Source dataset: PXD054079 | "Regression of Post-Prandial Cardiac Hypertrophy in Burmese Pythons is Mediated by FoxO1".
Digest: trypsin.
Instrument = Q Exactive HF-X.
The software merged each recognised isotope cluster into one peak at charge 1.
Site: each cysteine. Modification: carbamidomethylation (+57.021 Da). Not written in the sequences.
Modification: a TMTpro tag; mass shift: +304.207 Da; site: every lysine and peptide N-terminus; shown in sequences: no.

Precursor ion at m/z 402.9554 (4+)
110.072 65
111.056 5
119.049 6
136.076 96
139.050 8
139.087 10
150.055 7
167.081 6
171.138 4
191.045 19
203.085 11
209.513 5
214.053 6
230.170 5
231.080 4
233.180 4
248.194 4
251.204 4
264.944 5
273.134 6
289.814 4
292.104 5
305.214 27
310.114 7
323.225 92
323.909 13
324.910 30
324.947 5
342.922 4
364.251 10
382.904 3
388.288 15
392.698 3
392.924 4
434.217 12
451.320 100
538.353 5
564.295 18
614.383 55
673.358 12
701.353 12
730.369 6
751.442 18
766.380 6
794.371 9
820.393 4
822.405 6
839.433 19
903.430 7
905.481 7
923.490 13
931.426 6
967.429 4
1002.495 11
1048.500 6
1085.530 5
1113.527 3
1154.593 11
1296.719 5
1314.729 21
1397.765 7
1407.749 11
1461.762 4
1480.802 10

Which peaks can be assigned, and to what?
y1 451.320, y2 614.383, y3 751.442, y5 923.490, y5-H2O 905.481, b5-CH4SO 794.371, b6-CH4SO 931.426, internal GDH 310.114, H immonium 110.072, Y immonium 136.076, intact tag 305.214

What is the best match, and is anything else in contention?
M[Oxidation]M[Oxidation]SGDHYK, probability 0.95

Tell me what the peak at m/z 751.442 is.
The peak at m/z 751.442 belongs to y3, i.e. the last 3 residues (HYK), charge 1+.

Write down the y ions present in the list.
y1, y2, y3 and y5.

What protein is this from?
Parkinson disease protein 7 homolog (PARK7, A0A9F5MPH5), residues 183 to 190.